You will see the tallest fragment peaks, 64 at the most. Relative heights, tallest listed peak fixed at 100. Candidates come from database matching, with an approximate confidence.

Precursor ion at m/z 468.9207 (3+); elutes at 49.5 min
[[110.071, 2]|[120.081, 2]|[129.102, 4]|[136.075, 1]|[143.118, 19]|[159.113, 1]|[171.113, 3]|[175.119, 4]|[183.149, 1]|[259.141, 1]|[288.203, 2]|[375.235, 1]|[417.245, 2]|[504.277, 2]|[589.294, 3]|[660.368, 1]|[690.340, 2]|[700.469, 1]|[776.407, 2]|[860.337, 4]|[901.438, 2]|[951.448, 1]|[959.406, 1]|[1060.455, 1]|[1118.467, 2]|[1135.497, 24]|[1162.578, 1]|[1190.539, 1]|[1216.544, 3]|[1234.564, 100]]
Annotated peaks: imm. F 120.08; y1 175.12; b2-NH3 259.14; y2 288.20; y3 417.25; y5 589.29; y6 690.34; y9-H2O 901.44
Ranking:
1. FKPISAATGDEIR [90%]
Formula: C62H101N17O20
Calculated mass: 1403.7409 Da
Precursor error: -0.4 ppm
Share of listed intensity explained: 9%
Bonds covered: 5 of 12

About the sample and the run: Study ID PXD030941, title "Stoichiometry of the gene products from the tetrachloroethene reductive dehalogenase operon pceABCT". The digest was prepared with trypsin. The measurements were made on Orbitrap Exploris 480.